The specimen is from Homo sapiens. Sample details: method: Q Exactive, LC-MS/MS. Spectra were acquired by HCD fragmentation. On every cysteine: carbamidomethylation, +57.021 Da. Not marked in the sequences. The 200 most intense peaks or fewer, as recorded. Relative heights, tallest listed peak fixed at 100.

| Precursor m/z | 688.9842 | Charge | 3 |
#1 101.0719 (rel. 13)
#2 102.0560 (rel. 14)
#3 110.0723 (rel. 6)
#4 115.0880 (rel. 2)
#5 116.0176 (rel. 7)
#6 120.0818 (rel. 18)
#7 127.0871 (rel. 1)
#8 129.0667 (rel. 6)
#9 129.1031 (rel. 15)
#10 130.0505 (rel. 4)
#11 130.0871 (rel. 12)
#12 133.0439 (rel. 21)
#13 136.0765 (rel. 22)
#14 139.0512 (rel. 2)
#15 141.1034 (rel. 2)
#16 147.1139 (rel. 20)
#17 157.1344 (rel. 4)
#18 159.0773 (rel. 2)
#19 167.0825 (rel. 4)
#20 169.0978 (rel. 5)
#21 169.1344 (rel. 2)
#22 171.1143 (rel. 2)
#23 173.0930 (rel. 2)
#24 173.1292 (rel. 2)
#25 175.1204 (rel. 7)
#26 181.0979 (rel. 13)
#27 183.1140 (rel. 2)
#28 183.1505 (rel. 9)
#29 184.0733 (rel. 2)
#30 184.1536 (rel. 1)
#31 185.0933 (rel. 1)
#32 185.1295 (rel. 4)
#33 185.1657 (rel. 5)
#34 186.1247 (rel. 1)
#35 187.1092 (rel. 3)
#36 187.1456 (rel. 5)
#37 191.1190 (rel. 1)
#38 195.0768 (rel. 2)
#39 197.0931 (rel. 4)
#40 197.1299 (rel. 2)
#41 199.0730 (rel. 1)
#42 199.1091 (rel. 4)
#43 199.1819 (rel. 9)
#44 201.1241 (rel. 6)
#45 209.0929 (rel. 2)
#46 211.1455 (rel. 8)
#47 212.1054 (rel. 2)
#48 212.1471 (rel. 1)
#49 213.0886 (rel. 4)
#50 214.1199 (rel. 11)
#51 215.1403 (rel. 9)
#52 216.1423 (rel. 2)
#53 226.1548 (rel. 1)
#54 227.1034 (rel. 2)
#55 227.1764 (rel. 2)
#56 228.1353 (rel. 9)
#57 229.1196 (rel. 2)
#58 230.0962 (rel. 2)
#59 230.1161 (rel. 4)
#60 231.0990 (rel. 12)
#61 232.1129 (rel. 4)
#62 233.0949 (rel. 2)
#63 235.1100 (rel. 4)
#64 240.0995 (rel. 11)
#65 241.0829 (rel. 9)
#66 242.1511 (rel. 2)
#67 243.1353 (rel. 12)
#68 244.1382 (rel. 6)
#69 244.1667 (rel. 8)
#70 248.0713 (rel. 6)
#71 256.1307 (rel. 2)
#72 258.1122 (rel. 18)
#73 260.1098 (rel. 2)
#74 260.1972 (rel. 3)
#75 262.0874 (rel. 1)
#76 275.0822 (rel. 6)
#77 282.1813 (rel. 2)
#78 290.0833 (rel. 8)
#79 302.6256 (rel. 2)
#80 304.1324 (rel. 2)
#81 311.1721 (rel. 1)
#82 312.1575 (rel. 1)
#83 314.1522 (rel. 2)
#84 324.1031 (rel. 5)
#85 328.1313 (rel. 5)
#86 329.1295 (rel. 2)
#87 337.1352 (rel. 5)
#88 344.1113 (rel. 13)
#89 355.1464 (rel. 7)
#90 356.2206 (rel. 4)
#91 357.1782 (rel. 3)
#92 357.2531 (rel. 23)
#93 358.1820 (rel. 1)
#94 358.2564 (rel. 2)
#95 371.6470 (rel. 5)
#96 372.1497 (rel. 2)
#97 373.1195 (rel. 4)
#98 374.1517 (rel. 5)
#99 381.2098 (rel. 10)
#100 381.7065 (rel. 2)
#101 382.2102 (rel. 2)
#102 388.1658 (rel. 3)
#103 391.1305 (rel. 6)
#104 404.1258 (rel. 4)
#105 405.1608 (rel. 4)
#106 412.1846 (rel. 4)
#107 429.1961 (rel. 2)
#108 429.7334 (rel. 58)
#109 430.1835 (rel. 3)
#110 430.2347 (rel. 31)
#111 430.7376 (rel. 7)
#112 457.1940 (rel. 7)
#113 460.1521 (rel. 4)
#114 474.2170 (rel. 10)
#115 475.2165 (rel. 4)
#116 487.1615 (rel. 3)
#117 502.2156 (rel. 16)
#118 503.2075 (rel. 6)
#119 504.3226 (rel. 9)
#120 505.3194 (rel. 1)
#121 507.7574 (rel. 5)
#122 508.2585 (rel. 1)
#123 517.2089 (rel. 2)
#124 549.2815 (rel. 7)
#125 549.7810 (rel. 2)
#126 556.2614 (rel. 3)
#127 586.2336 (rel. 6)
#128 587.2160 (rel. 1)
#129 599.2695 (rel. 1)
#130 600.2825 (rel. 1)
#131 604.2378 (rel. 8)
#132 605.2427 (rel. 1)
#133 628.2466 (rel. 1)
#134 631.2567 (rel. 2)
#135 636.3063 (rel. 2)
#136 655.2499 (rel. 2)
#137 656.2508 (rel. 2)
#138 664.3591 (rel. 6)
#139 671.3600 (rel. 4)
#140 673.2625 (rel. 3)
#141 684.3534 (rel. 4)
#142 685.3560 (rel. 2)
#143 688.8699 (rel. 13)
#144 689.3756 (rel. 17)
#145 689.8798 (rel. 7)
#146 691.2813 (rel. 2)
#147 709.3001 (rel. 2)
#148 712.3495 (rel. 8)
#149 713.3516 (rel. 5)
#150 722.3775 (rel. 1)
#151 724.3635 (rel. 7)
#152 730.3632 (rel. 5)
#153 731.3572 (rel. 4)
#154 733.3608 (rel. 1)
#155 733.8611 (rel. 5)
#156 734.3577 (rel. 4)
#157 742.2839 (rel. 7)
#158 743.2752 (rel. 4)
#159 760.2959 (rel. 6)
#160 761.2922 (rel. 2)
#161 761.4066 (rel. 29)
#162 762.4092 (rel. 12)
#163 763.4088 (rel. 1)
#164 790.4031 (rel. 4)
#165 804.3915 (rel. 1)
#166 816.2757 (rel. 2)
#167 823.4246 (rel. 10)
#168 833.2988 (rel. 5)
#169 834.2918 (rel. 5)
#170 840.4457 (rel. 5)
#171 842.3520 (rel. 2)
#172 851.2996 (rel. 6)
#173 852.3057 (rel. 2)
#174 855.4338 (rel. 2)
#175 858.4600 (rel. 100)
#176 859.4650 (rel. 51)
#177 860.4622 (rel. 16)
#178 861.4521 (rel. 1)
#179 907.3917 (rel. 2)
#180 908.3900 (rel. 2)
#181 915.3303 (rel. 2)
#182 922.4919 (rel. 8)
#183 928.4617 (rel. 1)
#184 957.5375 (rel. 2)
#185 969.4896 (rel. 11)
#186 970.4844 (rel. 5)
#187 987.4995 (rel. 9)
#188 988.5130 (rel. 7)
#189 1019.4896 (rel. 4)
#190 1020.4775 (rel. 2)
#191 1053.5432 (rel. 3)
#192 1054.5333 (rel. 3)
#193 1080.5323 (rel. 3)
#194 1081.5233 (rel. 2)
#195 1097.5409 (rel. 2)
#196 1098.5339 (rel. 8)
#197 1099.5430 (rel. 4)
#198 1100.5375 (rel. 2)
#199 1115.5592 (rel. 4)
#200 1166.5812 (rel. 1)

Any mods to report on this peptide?
Yes, the peptide is modified: deamidation on Q10.

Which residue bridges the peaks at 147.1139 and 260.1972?
Between the peaks lies a gap of 113.0833, matching leucine or isoleucine (L/I), for which the residue mass is 113.0841.

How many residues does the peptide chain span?
17 residues.

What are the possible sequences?
VNCETSCVQQ(+0.98)PPCFPLK (0.95)

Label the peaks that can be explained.
mz,ion
858.4600,y7
429.7334,y7^2+
859.4650,y7 isotope
430.2347,y7^2+ isotope
761.4066,y6
357.2531,y3
133.0439,imm. C(cam)
147.1139,y1
258.1122,internal QQ(+0.98)
120.0818,imm. F
502.2156,internal PPCF
860.4622,y7 2nd isotope
129.1031,y1-H2O
102.0560,imm. E
101.0719,imm. Q
231.0990,internal ET
130.0871,y1-NH3
762.4092,y6 isotope
214.1199,b2
381.2098,y6^2+
987.4995,y8
228.1353,internal VQ
183.1505,internal PL-CO
504.3226,y4
712.3495,internal PPCFPL
1098.5339,y9-NH3
290.0833,internal CE
604.2378,b5
211.1455,internal PL
355.1464,internal PPC
430.7376,y7^2+ 2nd isotope
851.2996,b7
248.0713,internal SC
664.3591,y5
391.1305,internal CET
275.0822,internal NC
586.2336,b5-H2O
374.1517,b3
834.2918,b7-NH3
713.3516,internal PPCFPL isotope
833.2988,b7-H2O
1115.5592,y9
1099.5430,y9-NH3 isotope
197.0931,b2-NH3
230.1161,internal QQ(+0.98)-CO
405.1608,internal PCF
404.1258,internal NCE
731.3572,y12^2+
213.0886,internal ET-H2O
373.1195,internal CET-H2O
232.1129,internal CV-CO
199.1091,internal Q(+0.98)P-CO
388.1658,internal CVQ
673.2625,b6-H2O
357.1782,internal VQQ(+0.98)
260.1972,y2
517.2089,internal CVQQ(+0.98)
358.2564,y3 isotope
260.1098,internal CV
852.3057,b7 isotope
691.2813,b6
227.1034,internal Q(+0.98)P
1100.5375,y9-NH3 2nd isotope
358.1820,internal VQQ(+0.98) isotope
763.4088,y6 2nd isotope
605.2427,b5 isotope
262.0874,internal CE-CO
184.1536,internal PL-CO isotope
186.1247,a2
587.2160,b5-NH3
212.1471,internal PL isotope
599.2695,internal PPCFP

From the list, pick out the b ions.
b2, b3, b5, b6 and b7.

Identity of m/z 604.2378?
The annotation at m/z 604.2378 is b5, which stands for the first 5 residues (VNCET), charge 1+.

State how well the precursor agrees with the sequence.
The deviation from the calculated m/z of 688.9778 is +9.3 ppm.

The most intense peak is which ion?
The signal at m/z 858.4600 is annotated y7: the last 7 residues (PPCFPLK), charge 1+.